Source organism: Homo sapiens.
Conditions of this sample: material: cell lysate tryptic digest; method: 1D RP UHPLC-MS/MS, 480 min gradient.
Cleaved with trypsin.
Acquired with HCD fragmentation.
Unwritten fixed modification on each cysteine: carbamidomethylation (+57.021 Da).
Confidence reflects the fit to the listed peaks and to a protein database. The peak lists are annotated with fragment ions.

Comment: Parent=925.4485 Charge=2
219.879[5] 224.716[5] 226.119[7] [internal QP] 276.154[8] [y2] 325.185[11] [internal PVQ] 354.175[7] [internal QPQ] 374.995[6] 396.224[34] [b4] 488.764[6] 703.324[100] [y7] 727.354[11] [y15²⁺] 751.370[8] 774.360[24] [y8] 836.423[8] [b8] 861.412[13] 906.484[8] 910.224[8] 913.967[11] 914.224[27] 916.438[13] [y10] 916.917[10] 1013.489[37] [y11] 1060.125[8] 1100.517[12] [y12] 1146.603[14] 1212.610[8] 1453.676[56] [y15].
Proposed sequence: APVQPQQSPAAAPGGTDEK with an M+1 precursor (strong)
Calculated mass: 1847.9014 Da
Cleavages seen: 7 of 18
Order taken from the database: A1-Q4, P5-Q7, P13-D17, E18-K19